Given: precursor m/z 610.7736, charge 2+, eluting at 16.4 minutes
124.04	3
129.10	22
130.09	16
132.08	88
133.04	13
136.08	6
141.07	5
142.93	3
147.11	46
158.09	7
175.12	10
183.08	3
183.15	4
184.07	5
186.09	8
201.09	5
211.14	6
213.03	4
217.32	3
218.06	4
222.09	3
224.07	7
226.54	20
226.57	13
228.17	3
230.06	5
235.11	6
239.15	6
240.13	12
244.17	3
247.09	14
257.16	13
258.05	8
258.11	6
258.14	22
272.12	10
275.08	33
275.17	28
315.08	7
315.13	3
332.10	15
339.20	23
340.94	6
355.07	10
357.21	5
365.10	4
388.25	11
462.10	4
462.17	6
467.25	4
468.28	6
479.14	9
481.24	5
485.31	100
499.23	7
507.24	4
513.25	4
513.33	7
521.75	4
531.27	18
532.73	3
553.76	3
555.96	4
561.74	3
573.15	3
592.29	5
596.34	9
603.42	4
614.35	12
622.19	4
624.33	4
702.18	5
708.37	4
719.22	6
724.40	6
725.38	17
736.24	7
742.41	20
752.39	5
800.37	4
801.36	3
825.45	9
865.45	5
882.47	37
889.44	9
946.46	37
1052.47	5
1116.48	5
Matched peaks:
y1+: 147.11
y2+: 275.17
y3+: 388.25
y4+: 485.31
y5+: 614.35
y6+: 742.41
y7+: 889.44
y8+: 946.46
b2+: 275.08
b3+: 332.10
b4+: 479.14
b6+: 736.24
y1-H2O+: 129.10
y1-NH3+: 130.09
y2-H2O+: 257.16
y2-NH3+: 258.14
y4-NH3+: 468.28
y5-H2O+: 596.34
y6-H2O+: 724.40
y6-NH3+: 725.38
y7-CH4SO+: 825.45
y8-CH4SO+: 882.47
b2-NH3+: 258.05
b3-NH3+: 315.08
a2+: 247.09
internal PL-CO: 183.15
internal PL: 211.14
internal C(cam)G: 218.06
internal PLQ: 339.20
internal C(cam)GM(ox): 365.10
C(cam) immonium: 133.04
Leading candidate: NC(cam)GM(ox)QEPLQK
Conf.: 0.99
Formula: C48H81N15O18S2; Calculated mass: 1219.5325 Da; Share of listed intensity explained: 58%; Bond coverage: 8 of 9; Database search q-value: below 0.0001; Protein match: DUF3798 domain-containing protein (Ferpe_1690, H9UE05); Position in protein: 227-236; Neutral mass: 1219.533 Da; Peptide ends: one end was not made by the enzyme

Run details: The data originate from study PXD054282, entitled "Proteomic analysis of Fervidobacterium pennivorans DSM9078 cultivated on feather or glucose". Source organism: Fervidobacterium pennivorans DSM 9078. Conditions of this sample: strain: DSM 9078; genome: CP003260. Digest: trypsin. MS used: Orbitrap Exploris 480.